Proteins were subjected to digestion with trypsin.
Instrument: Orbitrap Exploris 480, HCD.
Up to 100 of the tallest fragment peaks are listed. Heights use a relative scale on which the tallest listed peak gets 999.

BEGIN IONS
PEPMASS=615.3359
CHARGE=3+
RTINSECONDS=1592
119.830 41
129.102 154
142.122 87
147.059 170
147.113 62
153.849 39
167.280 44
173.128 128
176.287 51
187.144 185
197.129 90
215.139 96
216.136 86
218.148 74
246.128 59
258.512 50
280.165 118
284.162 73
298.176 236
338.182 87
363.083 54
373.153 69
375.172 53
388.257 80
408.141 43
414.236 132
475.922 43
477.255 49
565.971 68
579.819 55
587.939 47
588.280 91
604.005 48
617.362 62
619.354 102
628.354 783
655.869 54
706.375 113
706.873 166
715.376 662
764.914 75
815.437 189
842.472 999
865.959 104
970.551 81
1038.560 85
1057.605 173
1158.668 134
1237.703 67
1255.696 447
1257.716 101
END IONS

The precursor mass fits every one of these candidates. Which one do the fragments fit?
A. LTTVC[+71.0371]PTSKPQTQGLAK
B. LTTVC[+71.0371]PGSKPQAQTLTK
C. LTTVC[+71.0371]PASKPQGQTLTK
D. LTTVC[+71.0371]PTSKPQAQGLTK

Answer: A
In terms of matched b and y ions, the counts are 16 for A, 10 for B, 10 for C and 14 for D.

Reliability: 90%
Labelled peaks: 147.113 = y1 | 218.148 = y2 | 388.257 = y4 | 617.362 = y6 | 842.472 = y8 | 970.551 = y9 | 1057.605 = y10 | 1158.668 = y11 | 579.819 = y11^2+ | 1255.696 = y12 | 628.354 = y12^2+ | 715.376 = y13^2+ | 764.914 = y14^2+ | 815.437 = y15^2+ | 865.959 = y16^2+ | 215.139 = b2 | 129.102 = y1-H2O | 1237.703 = y12-H2O | 619.354 = y12-H2O^2+ | 706.375 = y13-H2O^2+ | 706.873 = y13-NH3^2+ | 197.129 = b2-H2O | 298.176 = b3-H2O | 187.144 = a2 | 216.136 = int SK | 373.153 = int C[+71.0371]PT | 375.172 = int TVC[+71.0371] | 414.236 = int PTSK